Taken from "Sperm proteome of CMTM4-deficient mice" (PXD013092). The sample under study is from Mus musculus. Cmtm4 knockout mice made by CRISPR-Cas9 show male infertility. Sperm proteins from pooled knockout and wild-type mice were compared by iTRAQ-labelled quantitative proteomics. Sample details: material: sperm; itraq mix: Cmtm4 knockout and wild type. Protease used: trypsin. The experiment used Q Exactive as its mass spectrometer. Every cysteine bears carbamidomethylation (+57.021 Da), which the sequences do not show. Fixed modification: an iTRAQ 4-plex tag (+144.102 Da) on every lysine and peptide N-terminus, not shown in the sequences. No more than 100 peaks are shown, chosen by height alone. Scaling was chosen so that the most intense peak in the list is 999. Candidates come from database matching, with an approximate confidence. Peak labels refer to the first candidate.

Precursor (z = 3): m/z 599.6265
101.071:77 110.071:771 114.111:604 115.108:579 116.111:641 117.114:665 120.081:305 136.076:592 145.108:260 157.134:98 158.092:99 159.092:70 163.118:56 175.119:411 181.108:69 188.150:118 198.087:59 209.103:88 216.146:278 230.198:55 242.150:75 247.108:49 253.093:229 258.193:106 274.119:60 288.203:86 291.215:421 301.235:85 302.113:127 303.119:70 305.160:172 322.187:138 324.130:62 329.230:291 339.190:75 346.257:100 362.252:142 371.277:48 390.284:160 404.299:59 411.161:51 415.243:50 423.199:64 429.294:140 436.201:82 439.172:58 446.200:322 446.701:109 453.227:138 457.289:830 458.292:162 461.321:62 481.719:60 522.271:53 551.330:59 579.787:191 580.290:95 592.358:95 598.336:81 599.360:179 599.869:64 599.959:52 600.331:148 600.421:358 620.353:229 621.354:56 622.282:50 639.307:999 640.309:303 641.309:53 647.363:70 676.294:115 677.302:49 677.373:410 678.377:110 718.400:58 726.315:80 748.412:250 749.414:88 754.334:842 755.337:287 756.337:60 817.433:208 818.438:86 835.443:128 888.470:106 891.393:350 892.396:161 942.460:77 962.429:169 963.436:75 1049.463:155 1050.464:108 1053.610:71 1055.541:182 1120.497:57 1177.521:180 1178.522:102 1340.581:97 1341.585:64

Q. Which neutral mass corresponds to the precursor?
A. The neutral mass is 1795.858 Da, from (m/z − 1.00728) × 3.

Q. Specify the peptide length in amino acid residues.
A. A total of 14 residues.

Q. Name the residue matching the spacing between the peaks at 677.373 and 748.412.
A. The gap comes to 71.039. The residue that fits is alanine (A), residue mass 71.037.

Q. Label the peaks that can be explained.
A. y1 175.119, y2 322.187, y3 453.227, y4 639.307, y5 754.334, y6 891.393, y6(2+) 446.200, y7 962.429, y7(2+) 481.719, y8 1049.463, y9 1120.497, y10 1177.521, y11 1340.581, b1 216.146, b2 329.230, b3 457.289, b4 620.353, b5 677.373, b6 748.412, b7 835.443, b9(2+) 522.271, b10(2+) 579.787, y1-NH3 158.092, y2-NH3 305.160, y3-NH3 436.201, y4-NH3 622.282, y12-NH3(2+) 726.315, b7-H2O 817.433, b8-H2O 888.470, a1 188.150, a2 301.235, a3 429.294, a4 592.358, AH-CO internal 181.108, AH internal 209.103, IQ internal 242.150, HD internal 253.093, DW-CO internal 274.119, DW internal 302.113, AHD internal 324.130, SAHD internal 411.161, HDW internal 439.172, imm Q 101.071, imm H 110.071, imm F 120.081, imm Y 136.076, imm W 159.092, cleaved tag 145.108, reporter ion 114.111, reporter ion 115.108, reporter ion 116.111, reporter ion 117.114, y6(2+) isotope 446.701, b3 isotope 458.292, b10(2+) isotope 580.290, b4 isotope 621.354, y4 isotope 640.309, y4 2nd isotope 641.309, b5 isotope 678.377, b6 isotope 749.414, y5 isotope 755.337, y5 2nd isotope 756.337, b7-H2O isotope 818.438, y6 isotope 892.396, y7 isotope 963.436, y8 isotope 1050.464, y10 isotope 1178.522, y11 isotope 1341.585

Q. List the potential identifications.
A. AIQYGASAHDWMFR (confidence 99%)

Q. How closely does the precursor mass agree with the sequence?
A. From the calculated m/z, 599.6268, an error of -0.5 ppm follows.

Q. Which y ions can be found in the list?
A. y1, y2, y3, y4, y5, y6, y7, y8, y9, y10 and y11.

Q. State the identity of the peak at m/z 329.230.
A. Ion b2 is the peak at m/z 329.230: the first 2 residues (AI), charge 1+.